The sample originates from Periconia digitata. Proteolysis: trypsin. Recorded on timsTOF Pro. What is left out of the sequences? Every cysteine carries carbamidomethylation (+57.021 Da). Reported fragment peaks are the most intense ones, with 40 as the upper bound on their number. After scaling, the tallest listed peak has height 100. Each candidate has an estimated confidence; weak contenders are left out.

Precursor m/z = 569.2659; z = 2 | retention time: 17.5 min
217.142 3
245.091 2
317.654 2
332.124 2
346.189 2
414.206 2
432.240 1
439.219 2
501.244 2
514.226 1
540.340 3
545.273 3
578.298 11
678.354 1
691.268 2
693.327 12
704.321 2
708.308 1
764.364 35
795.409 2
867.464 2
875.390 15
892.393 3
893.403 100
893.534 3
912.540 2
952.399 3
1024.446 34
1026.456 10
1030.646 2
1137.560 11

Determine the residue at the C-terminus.
The residue is arginine (R).

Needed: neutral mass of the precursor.
1136.517 Da, found by subtracting 1.00728 from the m/z and multiplying the difference by 2.

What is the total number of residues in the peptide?
Length: 9 residues.

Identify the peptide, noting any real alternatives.
1. IMEADFQQR [99%]

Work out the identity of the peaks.
int. MEA 332.12
y(3)-NH3 414.21
y(4) 578.30
y(5) 693.33
y(6) 764.36
y(7)-H2O 875.39
y(7) 893.40
y(8) 1024.45